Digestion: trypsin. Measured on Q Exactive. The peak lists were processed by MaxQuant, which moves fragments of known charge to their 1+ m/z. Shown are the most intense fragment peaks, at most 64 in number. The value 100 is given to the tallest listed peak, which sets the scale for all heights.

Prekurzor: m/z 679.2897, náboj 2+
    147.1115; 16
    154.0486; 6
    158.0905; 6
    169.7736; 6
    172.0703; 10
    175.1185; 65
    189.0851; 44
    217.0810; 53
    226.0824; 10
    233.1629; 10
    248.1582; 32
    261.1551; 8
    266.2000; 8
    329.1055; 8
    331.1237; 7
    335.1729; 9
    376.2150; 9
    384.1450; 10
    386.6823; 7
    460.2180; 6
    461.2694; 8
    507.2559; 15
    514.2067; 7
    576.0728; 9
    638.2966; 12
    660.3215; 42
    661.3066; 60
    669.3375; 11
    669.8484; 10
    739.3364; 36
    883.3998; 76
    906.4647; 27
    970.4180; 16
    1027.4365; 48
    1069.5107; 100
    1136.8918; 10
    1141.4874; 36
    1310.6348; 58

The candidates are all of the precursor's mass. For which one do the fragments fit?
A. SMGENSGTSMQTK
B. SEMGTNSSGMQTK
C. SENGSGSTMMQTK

(C)

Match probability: 99%
Fragment assignments: 883.3998: y8+; 217.0810: b2+; 1027.4365: y10+; 189.0851: a2+; 739.3364: y6+; 1141.4874: y11+; 248.1582: y2+; 970.4180: y9+; 147.1115: y1+; 507.2559: y4+; 638.2966: y5+; 172.0703: internal NG; 376.2150: y3+; 331.1237: b3+